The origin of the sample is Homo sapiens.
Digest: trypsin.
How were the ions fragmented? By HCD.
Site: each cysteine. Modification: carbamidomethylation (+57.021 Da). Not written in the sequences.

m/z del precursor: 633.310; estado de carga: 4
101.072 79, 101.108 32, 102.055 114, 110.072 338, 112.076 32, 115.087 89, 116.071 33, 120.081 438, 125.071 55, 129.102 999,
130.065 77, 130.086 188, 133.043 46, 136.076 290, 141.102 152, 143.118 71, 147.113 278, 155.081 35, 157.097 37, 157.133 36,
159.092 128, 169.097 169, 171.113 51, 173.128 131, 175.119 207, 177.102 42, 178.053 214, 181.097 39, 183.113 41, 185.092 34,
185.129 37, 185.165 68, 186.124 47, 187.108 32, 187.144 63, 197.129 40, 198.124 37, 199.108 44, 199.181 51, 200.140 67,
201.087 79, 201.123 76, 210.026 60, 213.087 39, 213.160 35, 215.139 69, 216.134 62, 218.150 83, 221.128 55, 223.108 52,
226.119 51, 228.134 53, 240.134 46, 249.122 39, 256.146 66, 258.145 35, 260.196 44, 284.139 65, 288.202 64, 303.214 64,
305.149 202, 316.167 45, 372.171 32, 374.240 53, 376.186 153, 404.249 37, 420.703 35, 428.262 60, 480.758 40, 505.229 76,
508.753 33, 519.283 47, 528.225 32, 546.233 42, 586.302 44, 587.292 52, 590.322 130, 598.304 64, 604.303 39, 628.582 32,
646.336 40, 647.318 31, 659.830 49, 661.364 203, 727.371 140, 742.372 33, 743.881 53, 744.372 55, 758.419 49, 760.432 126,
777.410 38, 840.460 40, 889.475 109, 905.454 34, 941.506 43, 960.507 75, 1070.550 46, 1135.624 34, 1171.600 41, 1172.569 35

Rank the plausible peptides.
  SKYAHSSPWPAFTETIHADSVAK (highly likely)

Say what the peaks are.
101.108: imm(K); 102.055: imm(E); 110.072: imm(H); 120.081: imm(F); 129.102: y1-H2O; 130.086: y1-NH3; 136.076: imm(Y); 147.113: y1; 159.092: imm(W); 181.097: b3-H2O++; 198.124: b2-H2O; 199.108: b2-NH3; 200.140: y2-H2O; 201.123: y2-NH3; 216.134: b2; 218.150: y2; 240.134: int. SVA-H2O; 258.145: int. SVA; 316.167: int. PAF; 372.171: b7-H2O++; 404.249: y4; 420.703: b8-H2O++; 519.283: y5; 586.302: y11++; 587.292: b5; 590.322: y6; 659.830: y12++; 727.371: y7; 743.881: y14++; 840.460: y8; 941.506: y9; 1070.550: y10; 1171.600: y11

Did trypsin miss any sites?
Total missed: 1 (after K2).

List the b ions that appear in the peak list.
b2 and b5.

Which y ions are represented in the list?
y1, y2, y4, y5, y6, y7, y8, y9, y10, y11, y12 and y14.

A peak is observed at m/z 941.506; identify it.
The identity of the m/z 941.506 peak is y9: the last 9 residues (TIHADSVAK), charge 1+.